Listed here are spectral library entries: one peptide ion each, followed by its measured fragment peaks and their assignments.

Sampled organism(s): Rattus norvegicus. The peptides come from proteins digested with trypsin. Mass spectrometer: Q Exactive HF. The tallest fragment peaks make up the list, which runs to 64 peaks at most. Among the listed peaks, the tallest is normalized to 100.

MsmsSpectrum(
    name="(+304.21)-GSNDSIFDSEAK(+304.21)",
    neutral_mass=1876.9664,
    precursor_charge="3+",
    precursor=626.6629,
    peak_list=[(110.0711, 3.7), (120.0806, 58.1, "immonium F"), (173.1282, 2.0), (175.0710, 1.9, "internal-DS-CO"), (185.0555, 3.0, "internal-DS-H2O"), (189.0868, 4.3, "internal-SE-CO"), (199.0711, 3.7, "internal-SE-H2O"), (203.0661, 3.3, "internal-DS"), (217.0818, 6.3, "internal-SE"), (217.0964, 2.4), (230.1700, 6.5), (232.1766, 1.6), (233.1649, 1.6), (233.1800, 2.4), (235.1075, 5.1, "internal-FD-CO"), (263.1024, 10.4, "internal-FD"), (305.2142, 7.7, "tag ion"), (314.0981, 3.3), (323.2245, 3.3), (332.1237, 8.8, "internal-FDS-H2O"), (350.1344, 3.6, "internal-FDS"), (356.6643, 1.8), (362.2356, 7.9, "b1"), (369.1034, 1.7), (376.1867, 1.6, "internal-IFD"), (388.2884, 4.1), (408.2148, 1.4), (416.7273, 2.7), (433.1714, 1.5), (449.2675, 6.3, "b2"), (450.3165, 2.3), (451.3195, 47.6, "y1"), (461.1662, 1.9), (521.3540, 3.8), (522.3565, 66.9, "y2"), (563.3102, 10.9, "b3"), (580.3368, 1.7), (651.3990, 16.1, "y3"), (661.3099, 2.3, "b4-NH3"), (677.3347, 2.3), (678.3371, 52.1, "b4"), (720.4209, 3.4, "y4-H2O"), (730.3313, 5.0), (737.3757, 7.5, "a5"), (738.4308, 21.6, "y4"), (746.3565, 3.1), (747.3585, 64.8, "b5-H2O"), (764.3668, 5.1), (765.3690, 100.0, "b5"), (832.4471, 3.0), (835.4462, 4.6, "y5-H2O"), (850.4575, 18.4, "a6"), (853.4576, 17.2, "y5"), (860.4412, 15.2, "b6-H2O"), (877.4514, 2.8), (878.4527, 48.8, "b6"), (982.5166, 3.3, "y6-H2O"), (1000.5262, 9.8, "y6"), (1025.5208, 5.0, "b7"), (1038.6080, 1.5), (1140.5481, 4.6, "b8"), (1264.7682, 4.0), (1641.9980, 1.6), (1721.0254, 2.1)]
)
Estimated confidence: high, 99%

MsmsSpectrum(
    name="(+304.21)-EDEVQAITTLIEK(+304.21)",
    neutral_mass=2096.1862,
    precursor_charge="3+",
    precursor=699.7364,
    peak_list=[(110.0712, 15.0), (120.0808, 19.9), (136.0757, 7.3), (157.1335, 4.7), (175.1189, 5.7), (185.0920, 5.3), (187.1441, 3.1, "internal-IT-CO"), (197.1284, 3.1, "internal-IT-H2O"), (200.1030, 2.7, "internal-QA"), (215.1390, 3.5, "internal-IT"), (228.1344, 4.3, "internal-VQ"), (230.1702, 5.9), (268.1662, 4.4), (280.1672, 2.7), (298.1748, 4.6), (305.2145, 6.1, "tag ion"), (323.2253, 3.9), (348.2567, 2.9), (388.2882, 3.3), (418.2985, 4.4), (440.2831, 5.2), (451.3200, 36.7, "y1"), (549.2838, 5.1, "b2"), (562.3524, 6.1, "y2-H2O"), (565.3673, 2.7), (580.3621, 53.0, "y2"), (636.3719, 3.3), (678.3270, 53.2, "b3"), (693.4472, 44.9, "y3"), (731.3884, 3.3), (749.4005, 4.7, "a4"), (759.3846, 4.2, "b4-H2O"), (777.3951, 67.2, "b4"), (783.4399, 8.0), (792.4973, 2.8), (794.4222, 3.9), (806.5308, 10.9, "y4"), (877.4594, 3.0, "a5"), (896.5238, 6.7), (905.4537, 62.2, "b5"), (907.5794, 7.4, "y5"), (959.4663, 2.6, "b6-NH3"), (976.4911, 100.0, "b6"), (1008.6263, 6.1, "y6"), (1009.6156, 5.9), (1089.5754, 16.2, "b7"), (1172.6101, 5.7, "b8-H2O"), (1190.6233, 6.9, "b8"), (1238.6802, 8.6), (1255.6501, 5.1), (1267.6722, 2.6), (1273.6581, 3.5, "b9-H2O"), (1275.7231, 12.8), (1288.6873, 4.1), (1344.8036, 3.6), (1394.7968, 9.7), (1401.7715, 4.6), (1422.7921, 12.1), (1461.8231, 2.8), (1474.8898, 4.4), (1704.9077, 6.0), (1912.9669, 2.9), (1976.0095, 4.6), (2073.0627, 3.3)]
)
Estimated confidence: high, 99%